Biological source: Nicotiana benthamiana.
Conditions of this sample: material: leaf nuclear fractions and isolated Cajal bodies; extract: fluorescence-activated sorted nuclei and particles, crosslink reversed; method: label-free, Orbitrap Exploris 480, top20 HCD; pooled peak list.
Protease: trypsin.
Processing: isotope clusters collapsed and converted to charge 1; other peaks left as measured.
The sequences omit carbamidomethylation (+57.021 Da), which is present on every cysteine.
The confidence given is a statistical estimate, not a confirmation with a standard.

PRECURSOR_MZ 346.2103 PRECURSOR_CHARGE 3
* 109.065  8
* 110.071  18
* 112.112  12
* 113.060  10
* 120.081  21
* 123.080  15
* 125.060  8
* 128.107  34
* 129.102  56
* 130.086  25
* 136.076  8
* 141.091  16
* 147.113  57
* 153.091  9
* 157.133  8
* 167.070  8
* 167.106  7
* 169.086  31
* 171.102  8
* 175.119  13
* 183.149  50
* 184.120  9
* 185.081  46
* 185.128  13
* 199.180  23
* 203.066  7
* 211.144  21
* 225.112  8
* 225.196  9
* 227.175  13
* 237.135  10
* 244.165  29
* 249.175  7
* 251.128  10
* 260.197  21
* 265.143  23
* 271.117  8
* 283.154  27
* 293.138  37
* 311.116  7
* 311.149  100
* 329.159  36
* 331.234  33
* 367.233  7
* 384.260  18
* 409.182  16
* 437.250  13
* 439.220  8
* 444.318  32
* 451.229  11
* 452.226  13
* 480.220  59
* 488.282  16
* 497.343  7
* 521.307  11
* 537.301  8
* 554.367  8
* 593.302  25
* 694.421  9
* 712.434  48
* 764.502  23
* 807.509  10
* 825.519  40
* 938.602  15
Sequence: HVDGALLALK, high
Explained intensity: 28%
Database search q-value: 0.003
Precursor neutral mass: 1035.609 Da
Stretches of unproven order: H1-V2, D3-G4
Fragment assignments: imm H (110.071); y1-H2O (129.102); y1-NH3 (130.086); y1 (147.113); b2 (237.135); y2 (260.197); y3 (331.234); b4 (409.182); y4 (444.318); a5 (452.226); b5 (480.220); b6 (593.302)